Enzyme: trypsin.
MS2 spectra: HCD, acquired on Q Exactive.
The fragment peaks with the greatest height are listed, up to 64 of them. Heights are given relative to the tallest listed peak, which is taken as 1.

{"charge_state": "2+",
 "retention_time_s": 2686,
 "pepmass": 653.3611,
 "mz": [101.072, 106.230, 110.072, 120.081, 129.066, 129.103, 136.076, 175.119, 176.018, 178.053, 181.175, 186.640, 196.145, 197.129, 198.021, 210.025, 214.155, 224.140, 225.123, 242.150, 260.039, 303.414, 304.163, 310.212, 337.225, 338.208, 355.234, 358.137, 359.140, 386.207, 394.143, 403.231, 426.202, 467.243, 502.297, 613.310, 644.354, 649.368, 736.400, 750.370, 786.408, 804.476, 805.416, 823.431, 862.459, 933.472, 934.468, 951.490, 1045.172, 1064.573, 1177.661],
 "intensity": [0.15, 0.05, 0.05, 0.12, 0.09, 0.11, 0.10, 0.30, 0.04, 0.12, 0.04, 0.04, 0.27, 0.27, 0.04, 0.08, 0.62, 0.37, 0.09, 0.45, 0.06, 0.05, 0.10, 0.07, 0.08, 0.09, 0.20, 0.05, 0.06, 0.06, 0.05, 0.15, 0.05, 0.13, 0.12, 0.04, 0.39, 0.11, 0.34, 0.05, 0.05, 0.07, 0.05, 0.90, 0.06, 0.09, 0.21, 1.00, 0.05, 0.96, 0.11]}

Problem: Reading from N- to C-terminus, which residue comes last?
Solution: R (arginine).

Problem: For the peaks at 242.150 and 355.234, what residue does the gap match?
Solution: The residue matching the gap of 113.084 is leucine or isoleucine (L/I), residue mass 113.084.

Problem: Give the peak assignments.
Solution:
mz,ion
175.12,y1
304.16,y2
403.23,y3
502.30,y4
649.37,y5
736.40,y6
823.43,y7
951.49,y8
1064.57,y9
1177.66,y10
242.15,b2
355.23,b3
386.21,y3-NH3
805.42,y7-H2O
933.47,y8-H2O
934.47,y8-NH3
467.24,y8-H2O(2+)
224.14,b2-H2O
225.12,b2-NH3
337.23,b3-H2O
338.21,b3-NH3
786.41,b7-H2O
101.07,a1
214.16,a2
644.35,precursor-H2O(2+)
120.08,imm. F

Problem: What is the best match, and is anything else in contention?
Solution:
#1 QLIQSSFVVER, high, 99%

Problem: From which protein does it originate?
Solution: Signal transducer and activator of transcription 1-alpha/beta (STAT1, P42224), residues 311 to 321.

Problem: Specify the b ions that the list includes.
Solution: b2 and b3.

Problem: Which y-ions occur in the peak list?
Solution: y1, y2, y3, y4, y5, y6, y7, y8, y9 and y10.